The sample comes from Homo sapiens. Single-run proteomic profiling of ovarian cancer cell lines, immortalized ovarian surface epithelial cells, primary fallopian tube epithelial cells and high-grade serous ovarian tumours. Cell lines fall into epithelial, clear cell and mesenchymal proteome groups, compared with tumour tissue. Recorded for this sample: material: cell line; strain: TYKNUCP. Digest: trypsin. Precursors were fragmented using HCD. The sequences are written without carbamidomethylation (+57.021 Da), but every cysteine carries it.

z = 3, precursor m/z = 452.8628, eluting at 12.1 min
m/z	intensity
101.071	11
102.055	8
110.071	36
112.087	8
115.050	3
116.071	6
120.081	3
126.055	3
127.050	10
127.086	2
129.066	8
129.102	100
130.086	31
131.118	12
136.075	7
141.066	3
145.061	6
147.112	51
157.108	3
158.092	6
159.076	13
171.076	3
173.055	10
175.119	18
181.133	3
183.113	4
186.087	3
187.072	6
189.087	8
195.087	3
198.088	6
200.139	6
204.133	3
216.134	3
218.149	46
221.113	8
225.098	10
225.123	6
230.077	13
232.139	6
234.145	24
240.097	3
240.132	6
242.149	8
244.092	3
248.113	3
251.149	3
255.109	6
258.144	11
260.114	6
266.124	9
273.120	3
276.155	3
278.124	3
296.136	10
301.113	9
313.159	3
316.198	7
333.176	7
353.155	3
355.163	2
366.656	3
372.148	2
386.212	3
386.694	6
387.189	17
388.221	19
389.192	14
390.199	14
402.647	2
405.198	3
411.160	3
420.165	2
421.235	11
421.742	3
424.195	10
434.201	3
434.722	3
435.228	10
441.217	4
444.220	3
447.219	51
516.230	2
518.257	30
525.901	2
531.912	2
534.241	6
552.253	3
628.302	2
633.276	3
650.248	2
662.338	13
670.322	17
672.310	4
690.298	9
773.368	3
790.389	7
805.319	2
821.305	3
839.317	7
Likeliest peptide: ASHQQN[+0.9840]GDAGGDAK
Estimated confidence: 0.99
PTMs: deamidation on N6
Formula: C52H81N19O24
Protein: Pseudouridylate synthase RPUSD2 (RPUSD2, Q8IZ73)
Residues the ladder does not order: A1-S2
Ions assigned: y1-H2O at 129.102; y1 at 147.112; y5 at 447.219; y2 at 218.149; immonium H at 110.071; y1-NH3 at 130.086; y6 at 518.257; y4 at 390.199; internal-GGD at 230.077; b2 at 159.076; immonium Q at 101.071; b3 at 296.136; b4 at 424.195; y8 at 690.298; internal-QN[+0.9840]G at 301.113; b8 at 839.317; y3 at 333.176; y2-H2O at 200.139; b5-H2O at 534.241; b3-H2O at 278.124; b5 at 552.253; b8-H2O 2+ at 411.160; internal-GDA at 244.092; b2-H2O at 141.066; internal-AGG at 186.087; internal-SHQ at 353.155; y7 at 633.276; b8-H2O at 821.305; y9 at 805.319; b6-NH3 at 650.248; internal-QQN[+0.9840] at 372.148; b8 2+ at 420.165